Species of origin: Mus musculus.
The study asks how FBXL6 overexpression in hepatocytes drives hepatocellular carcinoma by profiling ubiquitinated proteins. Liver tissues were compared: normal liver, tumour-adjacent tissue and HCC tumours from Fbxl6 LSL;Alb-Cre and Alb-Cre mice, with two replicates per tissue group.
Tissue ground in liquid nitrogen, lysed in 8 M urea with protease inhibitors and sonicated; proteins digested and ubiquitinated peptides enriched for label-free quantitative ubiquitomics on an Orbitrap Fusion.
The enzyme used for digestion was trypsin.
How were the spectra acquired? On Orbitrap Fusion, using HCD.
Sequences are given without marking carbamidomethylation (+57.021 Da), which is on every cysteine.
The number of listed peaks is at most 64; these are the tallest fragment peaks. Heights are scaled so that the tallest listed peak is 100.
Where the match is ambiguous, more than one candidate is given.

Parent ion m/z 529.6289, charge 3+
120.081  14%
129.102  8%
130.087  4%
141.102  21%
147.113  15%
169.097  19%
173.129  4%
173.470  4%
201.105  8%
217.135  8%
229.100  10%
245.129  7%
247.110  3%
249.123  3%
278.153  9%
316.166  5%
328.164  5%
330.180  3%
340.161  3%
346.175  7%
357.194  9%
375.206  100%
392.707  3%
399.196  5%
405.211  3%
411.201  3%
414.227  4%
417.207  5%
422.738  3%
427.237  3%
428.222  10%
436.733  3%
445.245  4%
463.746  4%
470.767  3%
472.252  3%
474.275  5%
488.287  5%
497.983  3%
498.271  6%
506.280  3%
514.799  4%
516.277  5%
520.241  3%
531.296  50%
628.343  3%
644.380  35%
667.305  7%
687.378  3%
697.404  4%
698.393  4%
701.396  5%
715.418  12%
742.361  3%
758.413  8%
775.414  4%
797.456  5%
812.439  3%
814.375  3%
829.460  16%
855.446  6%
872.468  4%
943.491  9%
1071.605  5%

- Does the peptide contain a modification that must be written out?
  Yes; a diglycine remnant of ubiquitin on K6.

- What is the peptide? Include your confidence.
  1. APFTVK(gg)NALGVPMK: near certain, 99%

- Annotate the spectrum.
  immonium F = 120.08, y1-H2O = 129.10, y1-NH3 = 130.09, a2 = 141.10, y1 = 147.11, b2 = 169.10, internal PM-CO = 201.11, internal PF-CO = 217.14, internal PM = 229.10, internal PF = 245.13, internal FT = 249.12, y2 = 278.15, b3 = 316.17, internal PFT-H2O = 328.16, internal PFT = 346.18, y3-H2O = 357.19, y3 = 375.21, b7-NH3 2+ = 428.22, b7 2+ = 436.73, internal PFTV = 445.25, b8-NH3 2+ = 463.75, b8 2+ = 472.25, y4 = 474.28, a5 = 488.29, b5-H2O = 498.27, b5 = 516.28, y5 = 531.30, y6 = 644.38, internal PFTVK(gg) = 687.38, y7-NH3 = 698.39, y7 = 715.42, b6 = 758.41, y8-NH3 = 812.44, y8 = 829.46, b7-NH3 = 855.45, b7 = 872.47, b8 = 943.49, y9 = 1071.61

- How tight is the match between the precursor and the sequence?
  Referenced to the computed m/z of 529.6290, the error is -0.1 ppm.

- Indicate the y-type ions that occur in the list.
  y1, y2, y3, y4, y5, y6, y7, y8 and y9.

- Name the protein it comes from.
  Intermembrane lipid transfer protein VPS13C (Vps13c, Q8BX70), residues 2417 to 2430.

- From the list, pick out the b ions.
  b2, b3, b5, b6, b7 and b8.